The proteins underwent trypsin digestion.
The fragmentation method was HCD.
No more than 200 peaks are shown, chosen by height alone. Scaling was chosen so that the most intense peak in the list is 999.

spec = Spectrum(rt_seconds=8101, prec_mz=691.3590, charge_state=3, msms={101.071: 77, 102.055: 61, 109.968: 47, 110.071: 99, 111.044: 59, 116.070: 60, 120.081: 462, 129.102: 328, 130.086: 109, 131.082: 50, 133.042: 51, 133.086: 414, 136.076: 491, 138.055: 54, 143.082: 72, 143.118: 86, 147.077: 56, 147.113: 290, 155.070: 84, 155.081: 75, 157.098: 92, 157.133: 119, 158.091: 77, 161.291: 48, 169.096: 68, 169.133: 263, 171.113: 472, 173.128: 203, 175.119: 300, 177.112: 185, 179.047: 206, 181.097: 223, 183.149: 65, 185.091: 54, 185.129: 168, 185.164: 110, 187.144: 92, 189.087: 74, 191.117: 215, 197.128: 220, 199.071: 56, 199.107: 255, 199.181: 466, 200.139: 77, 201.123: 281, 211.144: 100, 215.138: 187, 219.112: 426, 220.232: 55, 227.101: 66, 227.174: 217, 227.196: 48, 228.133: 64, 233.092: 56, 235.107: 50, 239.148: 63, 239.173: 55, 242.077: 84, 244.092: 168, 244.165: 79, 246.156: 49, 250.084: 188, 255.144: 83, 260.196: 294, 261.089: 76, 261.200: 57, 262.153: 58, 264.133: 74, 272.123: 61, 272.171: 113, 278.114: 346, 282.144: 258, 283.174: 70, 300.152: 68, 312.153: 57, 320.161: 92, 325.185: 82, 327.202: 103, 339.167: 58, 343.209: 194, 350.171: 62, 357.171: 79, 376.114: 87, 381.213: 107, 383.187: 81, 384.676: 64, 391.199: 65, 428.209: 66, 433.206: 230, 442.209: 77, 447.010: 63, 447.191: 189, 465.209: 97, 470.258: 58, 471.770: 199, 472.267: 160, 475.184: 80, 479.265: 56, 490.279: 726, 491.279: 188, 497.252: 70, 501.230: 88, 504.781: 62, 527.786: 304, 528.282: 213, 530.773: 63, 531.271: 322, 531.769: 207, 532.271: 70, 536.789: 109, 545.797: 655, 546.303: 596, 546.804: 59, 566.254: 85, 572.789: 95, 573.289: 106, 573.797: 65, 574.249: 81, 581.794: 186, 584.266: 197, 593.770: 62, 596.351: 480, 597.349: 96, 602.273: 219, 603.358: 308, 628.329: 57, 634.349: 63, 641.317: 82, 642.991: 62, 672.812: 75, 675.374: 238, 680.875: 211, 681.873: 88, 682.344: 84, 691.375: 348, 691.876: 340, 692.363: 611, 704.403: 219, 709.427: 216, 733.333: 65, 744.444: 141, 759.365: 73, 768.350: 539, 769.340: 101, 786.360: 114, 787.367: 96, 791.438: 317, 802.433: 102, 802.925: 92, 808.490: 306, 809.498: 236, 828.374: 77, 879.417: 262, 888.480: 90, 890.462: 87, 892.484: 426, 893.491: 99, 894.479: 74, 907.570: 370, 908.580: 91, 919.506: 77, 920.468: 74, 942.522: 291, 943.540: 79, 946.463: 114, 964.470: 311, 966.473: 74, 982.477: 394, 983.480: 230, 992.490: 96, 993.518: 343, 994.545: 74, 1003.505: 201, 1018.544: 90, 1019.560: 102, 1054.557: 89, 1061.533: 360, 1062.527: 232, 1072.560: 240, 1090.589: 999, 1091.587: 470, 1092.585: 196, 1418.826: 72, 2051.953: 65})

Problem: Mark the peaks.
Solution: 120.081 [imm(F)] | 158.091 [y1-NH3] | 175.119 [y1] | 189.087 [b2] | 255.144 [y2-NH3] | 264.133 [PSP-H2O internal] | 272.171 [y2] | 282.144 [PSP internal] | 300.152 [TTP internal] | 343.209 [y3] | 381.213 [PSPV internal] | 472.267 [y4-H2O] | 490.279 [y4] | 491.279 [y4 iso1] | 501.230 [b6] | 536.789 [y10-H2O++] | 545.797 [y10++] | 546.303 [y10++ iso1] | 546.804 [y10++ iso2] | 584.266 [b7-H2O] | 602.273 [b7] | 603.358 [y5] | 704.403 [y6] | 768.350 [b9-H2O] | 786.360 [b9] | 787.367 [b9 iso1] | 791.438 [y7] | 892.484 [y8] | 893.491 [y8 iso1] | 964.470 [b11-H2O] | 982.477 [b11] | 983.480 [b11 iso1] | 993.518 [y9] | 1061.533 [b12-H2O] | 1062.527 [b12-H2O iso1] | 1072.560 [y10-H2O] | 1090.589 [y10] | 1091.587 [y10 iso1] | 1092.585 [y10 iso2]

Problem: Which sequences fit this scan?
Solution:
1. TSGPGTTPSPVPTTSTIFAPR	very strong

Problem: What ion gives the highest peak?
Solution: The signal at m/z 1090.589 is annotated y10: the last 10 residues (PTTSTIFAPR), charge 1+.

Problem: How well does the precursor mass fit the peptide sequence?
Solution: m/z calculated: 691.3601. Resulting error: -1.6 ppm.

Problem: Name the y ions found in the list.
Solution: y1, y2, y3, y4, y5, y6, y7, y8, y9 and y10.